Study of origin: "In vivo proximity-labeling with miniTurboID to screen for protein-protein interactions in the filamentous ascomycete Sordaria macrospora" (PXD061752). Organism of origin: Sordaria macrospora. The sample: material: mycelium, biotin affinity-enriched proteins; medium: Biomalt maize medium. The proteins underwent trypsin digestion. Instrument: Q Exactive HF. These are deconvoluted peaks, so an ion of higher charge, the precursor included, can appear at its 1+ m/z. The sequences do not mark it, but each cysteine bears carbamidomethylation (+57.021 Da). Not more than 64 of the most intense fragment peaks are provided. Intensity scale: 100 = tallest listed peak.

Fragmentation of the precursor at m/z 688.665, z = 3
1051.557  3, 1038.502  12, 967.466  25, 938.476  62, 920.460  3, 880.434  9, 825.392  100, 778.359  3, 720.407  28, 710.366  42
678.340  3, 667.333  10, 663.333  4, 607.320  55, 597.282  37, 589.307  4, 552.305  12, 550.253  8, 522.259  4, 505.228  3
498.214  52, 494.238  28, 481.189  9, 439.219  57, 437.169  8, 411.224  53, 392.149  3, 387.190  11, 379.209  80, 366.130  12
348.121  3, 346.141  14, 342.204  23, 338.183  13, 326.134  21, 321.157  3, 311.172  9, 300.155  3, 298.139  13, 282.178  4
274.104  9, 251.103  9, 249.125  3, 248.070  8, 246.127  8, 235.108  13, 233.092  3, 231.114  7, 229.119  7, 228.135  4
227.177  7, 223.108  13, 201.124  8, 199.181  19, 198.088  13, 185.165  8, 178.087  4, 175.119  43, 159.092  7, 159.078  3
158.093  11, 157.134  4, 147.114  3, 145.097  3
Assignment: YSDALLDFTASCIIDGFR (99%)
Modifications: only the fixed ones
Chemical formula: C92H138N22O30S
Monoisotopic mass: 2062.9670 Da
Intensity explained: 38%
Backbone bonds with an ion: 14 of 17
Measured neutral mass: 2062.973 Da
Order not shown by the fragments: Y1-S2, F8-T9, G16-F17
Marked peaks: y1 = 175.12; y3 = 379.21; y4 = 494.24; y5 = 607.32; y6 = 720.41; y7 = 880.43; y8 = 967.47; y9 = 1038.50; b2 = 251.10; b3 = 366.13; b4 = 437.17; b5 = 550.25; b6 = 663.33; b7 = 778.36; y1-NH3 = 158.09; y5-H2O = 589.31; b2-H2O = 233.09; b3-H2O = 348.12; a2 = 223.11; a5 = 522.26; internal SDA = 274.10; internal DAL = 300.16; internal LLD = 342.20; internal SDAL = 387.19